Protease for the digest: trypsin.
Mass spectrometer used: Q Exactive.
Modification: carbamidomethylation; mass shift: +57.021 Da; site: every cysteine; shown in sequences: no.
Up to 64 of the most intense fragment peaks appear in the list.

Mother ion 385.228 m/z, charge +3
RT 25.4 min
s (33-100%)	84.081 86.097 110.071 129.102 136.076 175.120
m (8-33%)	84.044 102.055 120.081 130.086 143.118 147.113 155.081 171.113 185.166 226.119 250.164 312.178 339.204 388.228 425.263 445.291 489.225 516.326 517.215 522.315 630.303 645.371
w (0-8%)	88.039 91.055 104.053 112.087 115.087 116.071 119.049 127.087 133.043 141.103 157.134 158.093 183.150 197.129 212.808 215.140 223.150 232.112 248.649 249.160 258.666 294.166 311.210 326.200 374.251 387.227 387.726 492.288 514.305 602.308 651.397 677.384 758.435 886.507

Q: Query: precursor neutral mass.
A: 1152.662 Da; that is (m/z − 1.00728) times 3.

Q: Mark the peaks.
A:
mz,ion
147.113,y1 +K
374.251,y3 +AR
445.291,y4 +A
223.150,y4 2+
516.326,y5 +A
258.666,y5 2+
645.371,y6 +E
886.507,y9 +GAL
492.288,y10 2+ +P
171.113,b2 +VA
129.102,y1-H2O
130.086,y1-NH3
143.118,a2
226.119,internal-APG
339.204,internal-PGAL
84.044,imm E-H2O
84.081,imm K-NH3
86.097,imm L/I
102.055,imm E
112.087,imm R-NH3

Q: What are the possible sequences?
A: VAPGALEAAARK, high

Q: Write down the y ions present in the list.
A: y1, y3, y4, y5, y6, y9 and y10.

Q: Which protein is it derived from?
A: Acetyl-coA carboxylase (BN1205_071180, V4YZX5), residues 2438 to 2449.